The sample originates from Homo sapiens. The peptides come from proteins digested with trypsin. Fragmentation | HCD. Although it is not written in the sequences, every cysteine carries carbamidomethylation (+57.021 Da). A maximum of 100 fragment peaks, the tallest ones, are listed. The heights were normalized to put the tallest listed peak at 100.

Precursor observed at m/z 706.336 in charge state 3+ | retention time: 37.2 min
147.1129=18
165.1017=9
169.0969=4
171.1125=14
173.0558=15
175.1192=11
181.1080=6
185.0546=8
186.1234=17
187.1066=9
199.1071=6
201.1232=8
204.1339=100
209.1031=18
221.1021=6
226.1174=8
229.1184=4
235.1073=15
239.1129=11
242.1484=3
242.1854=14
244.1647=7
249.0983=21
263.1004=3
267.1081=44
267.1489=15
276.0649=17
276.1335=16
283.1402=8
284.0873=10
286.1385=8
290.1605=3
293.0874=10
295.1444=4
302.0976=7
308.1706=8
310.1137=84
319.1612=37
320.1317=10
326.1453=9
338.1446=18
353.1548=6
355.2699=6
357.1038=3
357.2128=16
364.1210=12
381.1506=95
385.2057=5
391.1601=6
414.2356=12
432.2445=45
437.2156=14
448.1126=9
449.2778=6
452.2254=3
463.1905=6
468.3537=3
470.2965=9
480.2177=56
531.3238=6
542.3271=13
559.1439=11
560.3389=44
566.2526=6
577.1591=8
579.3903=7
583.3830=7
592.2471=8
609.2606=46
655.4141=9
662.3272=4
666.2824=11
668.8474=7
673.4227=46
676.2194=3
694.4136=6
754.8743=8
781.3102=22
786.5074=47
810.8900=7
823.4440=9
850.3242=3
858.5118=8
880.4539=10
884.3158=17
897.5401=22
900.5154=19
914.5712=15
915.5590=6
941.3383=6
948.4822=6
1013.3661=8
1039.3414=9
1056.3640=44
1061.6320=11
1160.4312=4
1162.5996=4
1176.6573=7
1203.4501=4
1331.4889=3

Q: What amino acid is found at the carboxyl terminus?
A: Lysine (K).

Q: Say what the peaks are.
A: 147.1129 y1 +K, 204.1339 y2 +G, 319.1612 y3 +D, 432.2445 y4 +L, 560.3389 y5 +K, 673.4227 y6 +L, 786.5074 y7 +L, 914.5712 y8 +Q, 1061.6320 y9 +F, 531.3238 y9^2+, 1176.6573 y10 +D, 668.8474 y11^2+ +C, 754.8743 y13^2+ +GD, 173.0558 b1 +[+43.0058]-E, 310.1137 b2 +H, 381.1506 b3 +A, 480.2177 b4 +V, 609.2606 b5 +E, 666.2824 b6 +G, 781.3102 b7 +D, 391.1601 b7^2+, 941.3383 b8 +C, 1056.3640 b9 +D, 1331.4889 b11 +FQ, 186.1234 y2-18, 187.1066 y2-17, 414.2356 y4-18, 542.3271 y5-18, 655.4141 y6-18, 897.5401 y8-17, 449.2778 y8-17^2+, 810.8900 y14-17^2+, 353.1548 a3, 452.2254 a4, 171.1125 internal AV, 181.1080 internal HA-28, 201.1232 internal VE-28, 209.1031 internal HA, 229.1184 internal VE, 235.1073 internal DF-28, 242.1484 internal QL, 242.1854 internal LK, 263.1004 internal DF, 276.0649 internal DC, 276.1335 internal FQ, 284.0873 internal EGD-18, 286.1385 internal VEG, 302.0976 internal EGD, 308.1706 internal HAV, 355.2699 internal LLK, 357.2128 internal KLD, 437.2156 internal HAVE, 448.1126 internal GDCD, 468.3537 internal LLKL, 470.2965 internal LKLD

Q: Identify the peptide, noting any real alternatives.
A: [+43.0058]-EHAVEGDCDFQLLKLDGK
ID confidence: 99%

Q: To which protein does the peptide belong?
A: Alpha-2-HS-glycoprotein (AHSG, P02765), residues 107 to 124.

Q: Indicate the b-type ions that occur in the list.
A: b1, b2, b3, b4, b5, b6, b7, b8, b9 and b11.

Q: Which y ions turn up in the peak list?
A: y1, y2, y3, y4, y5, y6, y7, y8, y9, y10, y11 and y13.